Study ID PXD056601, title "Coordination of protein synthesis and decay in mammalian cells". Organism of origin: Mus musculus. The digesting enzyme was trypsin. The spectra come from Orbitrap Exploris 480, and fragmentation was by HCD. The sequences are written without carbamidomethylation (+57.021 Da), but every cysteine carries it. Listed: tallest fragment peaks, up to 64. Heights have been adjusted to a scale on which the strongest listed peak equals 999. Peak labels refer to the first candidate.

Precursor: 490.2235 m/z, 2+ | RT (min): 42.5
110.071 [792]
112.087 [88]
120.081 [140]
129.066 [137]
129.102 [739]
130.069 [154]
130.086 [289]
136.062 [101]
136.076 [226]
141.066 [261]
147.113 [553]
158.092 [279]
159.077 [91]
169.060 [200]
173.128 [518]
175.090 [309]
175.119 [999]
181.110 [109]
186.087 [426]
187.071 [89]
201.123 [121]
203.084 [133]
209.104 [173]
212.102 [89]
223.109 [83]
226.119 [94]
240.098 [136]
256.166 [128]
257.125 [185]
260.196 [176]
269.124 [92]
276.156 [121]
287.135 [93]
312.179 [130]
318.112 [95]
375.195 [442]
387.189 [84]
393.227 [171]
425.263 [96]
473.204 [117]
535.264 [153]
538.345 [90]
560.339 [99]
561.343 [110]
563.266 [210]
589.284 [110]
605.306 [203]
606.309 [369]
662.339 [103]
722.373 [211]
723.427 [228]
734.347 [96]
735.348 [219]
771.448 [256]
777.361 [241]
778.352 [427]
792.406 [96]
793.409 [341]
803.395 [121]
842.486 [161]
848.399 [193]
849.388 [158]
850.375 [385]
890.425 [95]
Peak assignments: y(1)-H2O (129.102) | y(1)-NH3 (130.086) | y(1) (147.113) | a(2) (175.090) | b(2) (203.084) | y(2) (276.156) | b(3) (318.112) | y(3)-H2O (387.189) | y(5) (563.266) | y(6) (662.339) | y(7) (777.361) | y(8) (848.399)
Best match: MADVSAEEK - 0.99
Mods: none
Calculated mass: 978.4328 Da
Share of listed intensity explained: 22%
Bonds covered: 6 of 8
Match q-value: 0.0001
Protein match: Ubiquitin-associated domain-containing protein 1 (Ubac1, Q8VDI7)
Protein positions: 103-111
Species: Mus musculus
Measured neutral mass: 978.432 Da
Order not fixed by the main ion series: S5-E7